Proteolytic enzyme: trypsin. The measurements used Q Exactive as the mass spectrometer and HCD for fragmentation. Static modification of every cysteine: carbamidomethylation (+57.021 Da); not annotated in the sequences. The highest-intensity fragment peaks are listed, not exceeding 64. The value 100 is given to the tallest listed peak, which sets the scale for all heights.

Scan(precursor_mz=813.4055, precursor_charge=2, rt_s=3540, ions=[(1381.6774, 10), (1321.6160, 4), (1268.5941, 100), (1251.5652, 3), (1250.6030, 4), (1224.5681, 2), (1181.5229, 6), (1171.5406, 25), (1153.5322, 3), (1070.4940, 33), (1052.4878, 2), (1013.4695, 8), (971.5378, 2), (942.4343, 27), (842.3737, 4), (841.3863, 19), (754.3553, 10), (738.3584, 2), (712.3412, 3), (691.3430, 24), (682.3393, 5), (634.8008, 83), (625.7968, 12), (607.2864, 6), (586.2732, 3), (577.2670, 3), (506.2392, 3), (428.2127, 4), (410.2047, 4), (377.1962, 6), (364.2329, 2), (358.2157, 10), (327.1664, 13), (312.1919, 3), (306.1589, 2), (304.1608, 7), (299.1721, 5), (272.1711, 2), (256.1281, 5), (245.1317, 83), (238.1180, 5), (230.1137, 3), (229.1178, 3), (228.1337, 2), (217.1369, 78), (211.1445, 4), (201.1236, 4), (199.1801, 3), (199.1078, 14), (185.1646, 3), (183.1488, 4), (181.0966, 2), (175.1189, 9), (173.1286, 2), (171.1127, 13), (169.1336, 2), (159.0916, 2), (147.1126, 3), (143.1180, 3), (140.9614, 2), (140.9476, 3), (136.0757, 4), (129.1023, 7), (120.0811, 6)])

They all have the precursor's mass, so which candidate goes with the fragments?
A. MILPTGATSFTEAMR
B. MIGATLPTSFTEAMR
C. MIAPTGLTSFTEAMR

Candidate A, MILPTGATSFTEAMR.

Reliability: 99%
Fragment ions: 175.1189 (y1); 306.1589 (y2); 377.1962 (y3); 506.2392 (y4); 607.2864 (y5); 754.3553 (y6); 841.3863 (y7); 942.4343 (y8); 1013.4695 (y9); 1070.4940 (y10); 1171.5406 (y11); 586.2732 (y11(2+)); 1268.5941 (y12); 634.8008 (y12(2+)); 1381.6774 (y13); 691.3430 (y13(2+)); 245.1317 (b2); 358.2157 (b3); 1052.4878 (y10-18); 1153.5322 (y11-18); 577.2670 (y11-18(2+)); 1251.5652 (y12-17); 625.7968 (y12-18(2+)); 682.3393 (y13-18(2+)); 217.1369 (a2); 171.1127 (internal PT-28); 181.0966 (internal PT-18); 183.1488 (internal LP-28); 199.1078 (internal PT); 211.1445 (internal LP); 230.1137 (internal TGA); 238.1180 (internal PTG-18); 256.1281 (internal PTG); 312.1919 (internal LPT); 327.1664 (internal PTGA); 428.2127 (internal PTGAT); 120.0811 (imm F)